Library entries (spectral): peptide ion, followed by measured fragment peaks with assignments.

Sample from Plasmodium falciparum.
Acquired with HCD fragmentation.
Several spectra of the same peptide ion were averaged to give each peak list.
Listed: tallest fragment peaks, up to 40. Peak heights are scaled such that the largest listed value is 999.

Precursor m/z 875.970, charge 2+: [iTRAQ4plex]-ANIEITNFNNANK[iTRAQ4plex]
110.069 : 375;
127.084 : 122;
129.100 : 101;
136.073 : 222;
145.105 : 798 "intact tag";
166.050 : 115;
175.115 : 134;
188.147 : 194 "a1";
199.104 : 201;
212.062 : 99;
213.083 : 102;
216.094 : 99 "internal TN";
216.141 : 203 "b1";
217.077 : 110;
227.098 : 269;
228.177 : 359;
229.089 : 102 "internal NN";
244.088 : 145;
245.072 : 117;
289.157 : 133;
291.209 : 999 "y1";
301.194 : 126;
330.183 : 603 "b2";
331.167 : 135;
348.230 : 167;
378.240 : 108;
388.225 : 135 "y2-17";
392.142 : 238;
402.240 : 160;
405.251 : 340 "y2";
415.272 : 350 "a3";
443.267 : 368 "b3";
446.194 : 186;
465.272 : 128;
476.288 : 160 "y3";
572.309 : 582 "b4";
590.330 : 106 "y4";
689.316 : 119;
704.374 : 100 "y5";
706.340 : 103
Match probability: 99%

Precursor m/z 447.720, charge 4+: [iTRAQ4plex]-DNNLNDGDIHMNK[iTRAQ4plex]
110.072 : 517 "Imm-H";
133.061 : 53;
145.109 : 90 "intact tag";
149.046 : 42;
166.062 : 60;
167.056 : 82;
193.109 : 67;
228.183 : 50;
230.078 : 79 "internal ND";
251.152 : 99 "internal IH";
260.137 : 177 "b1";
269.108 : 87 "internal HM";
270.074 : 47;
270.134 : 61;
288.084 : 84 "internal DGD";
291.216 : 297 "y1";
316.206 : 57;
337.184 : 472 "y4^2";
343.017 : 73;
346.186 : 43 "a2";
359.030 : 106;
360.031 : 114;
361.028 : 522;
374.181 : 264 "b2";
385.101 : 53;
388.233 : 120 "y2-17";
393.726 : 103 "y5^2";
402.128 : 93 "internal NDGD";
405.260 : 504 "y2";
443.203 : 98;
460.230 : 277 "a3";
471.198 : 170 "b3-17";
479.751 : 67 "y7^2";
486.221 : 47;
488.225 : 999 "b3";
536.302 : 650 "y3";
573.315 : 44 "a4";
585.774 : 45 "y9-17^2";
601.310 : 65 "b4";
673.361 : 235 "y4"
Match probability: 99%

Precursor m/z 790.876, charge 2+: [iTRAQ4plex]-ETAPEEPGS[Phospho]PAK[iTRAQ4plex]
145.107 : 170 "intact tag";
227.102 : 81 "internal PE";
246.155 : 181 "a1";
274.150 : 280 "b1";
291.213 : 456 "y1";
347.203 : 64 "a2";
356.143 : 163 "internal PEE";
357.186 : 64 "b2-18";
362.251 : 57 "y2";
374.215 : 108;
375.198 : 411 "b2";
402.208 : 400;
418.240 : 233 "a3";
428.223 : 136 "b3-18";
446.234 : 934 "b3";
459.302 : 690 "y3";
528.322 : 485 "y4-98";
585.342 : 100 "y5-98";
672.326 : 183 "b5";
682.396 : 999 "y6-98";
700.407 : 52;
732.880 : 142;
741.882 : 484 "precursor-98^2";
773.367 : 66 "a6";
780.370 : 74 "y6";
793.425 : 160;
801.369 : 354 "b6";
811.432 : 125 "y7-98";
940.480 : 64 "y8-98";
1019.524 : 105;
1024.461 : 75 "b9-98";
1036.540 : 41;
1037.533 : 822 "y9-98";
1055.554 : 67;
1108.569 : 130 "y10-98";
1135.506 : 44 "y9";
1209.620 : 96 "y11-98";
1210.608 : 60 "y11-98 iso1";
1320.621 : 56;
1338.671 : 96
Match probability: 99%

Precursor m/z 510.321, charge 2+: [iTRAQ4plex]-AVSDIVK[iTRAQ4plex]
110.071 : 303;
127.087 : 46;
129.102 : 50;
136.076 : 127;
145.108 : 350 "intact tag";
171.112 : 41;
175.119 : 45;
188.150 : 178 "a1";
216.145 : 291 "b1";
228.182 : 73;
246.193 : 38;
251.113 : 36;
259.151 : 37;
274.151 : 36;
287.219 : 54 "a2";
291.214 : 999 "y1";
301.198 : 49;
315.215 : 78 "b2";
316.150 : 36 "internal SDI";
362.250 : 36;
371.204 : 37;
373.170 : 52;
374.178 : 71;
384.236 : 43 "b3-18";
388.267 : 143;
390.283 : 299 "y2";
402.246 : 79 "b3";
420.256 : 69;
476.293 : 70;
487.261 : 38;
499.265 : 38 "b4-18";
501.315 : 34 "precursor-18^2";
503.367 : 229 "y3";
517.273 : 415 "b4";
533.341 : 43;
618.394 : 67 "y4";
630.358 : 94 "b5";
705.425 : 165 "y5";
804.494 : 101 "y6";
875.533 : 206
Match probability: 99%

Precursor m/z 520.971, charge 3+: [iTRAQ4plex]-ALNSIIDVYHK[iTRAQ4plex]
136.076 : 356 "Imm-Y";
145.108 : 132 "intact tag";
156.077 : 51;
187.108 : 62;
188.151 : 52 "a1";
214.641 : 595 "y2^2";
228.182 : 73;
229.119 : 157 "internal ID";
251.659 : 56;
265.165 : 59;
291.216 : 999 "y1";
296.173 : 287 "y3^2";
299.196 : 57;
301.130 : 77 "internal YH";
301.200 : 78;
308.202 : 79;
315.167 : 50 "internal LNS";
322.200 : 73;
329.232 : 118 "b2";
345.707 : 111 "y4^2";
403.221 : 90 "y5^2";
410.265 : 78 "y2-18";
428.275 : 965 "y2";
443.275 : 297 "b3";
459.763 : 63 "y6^2";
502.312 : 103 "a4";
504.261 : 86;
512.296 : 477 "b4-18";
530.307 : 934 "b4";
591.339 : 541 "y3";
615.396 : 92 "a5";
617.344 : 61;
625.380 : 410 "b5-18";
643.391 : 439 "b5";
690.407 : 178 "y4";
756.476 : 113 "b6";
805.435 : 364 "y5";
871.503 : 590 "b7";
918.519 : 160 "y6";
970.573 : 78 "b8"
Match probability: 99%

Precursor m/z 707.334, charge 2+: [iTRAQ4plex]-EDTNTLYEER
136.075 : 108 "Imm-Y";
145.109 : 197 "intact tag";
145.113 : 105;
158.092 : 90 "y1-17";
175.118 : 712 "y1";
246.157 : 107 "a1";
269.123 : 78;
274.150 : 96 "b1";
274.156 : 53;
287.134 : 99 "y2-17";
291.212 : 42;
293.112 : 51 "internal YE";
304.160 : 621 "y2";
389.175 : 265 "b2";
398.166 : 45;
416.176 : 60 "y3-17";
433.202 : 73 "y3";
490.223 : 66 "b3";
576.274 : 41 "a4";
579.239 : 89 "y4-17";
596.265 : 161 "y4";
604.266 : 187 "b4";
661.288 : 56;
685.319 : 93;
687.304 : 198 "b5-18";
698.327 : 225 "precursor-18^2";
705.314 : 311 "b5";
709.348 : 177 "y5";
774.372 : 40;
800.388 : 137 "b6-18";
810.396 : 230 "y6";
818.399 : 214 "b6";
924.438 : 313 "y7";
981.460 : 154 "b7";
1025.486 : 595 "y8";
1110.505 : 90 "b8";
1123.491 : 47 "y9-17";
1140.513 : 650 "y9";
1251.544 : 108;
1269.555 : 999
Match probability: 99%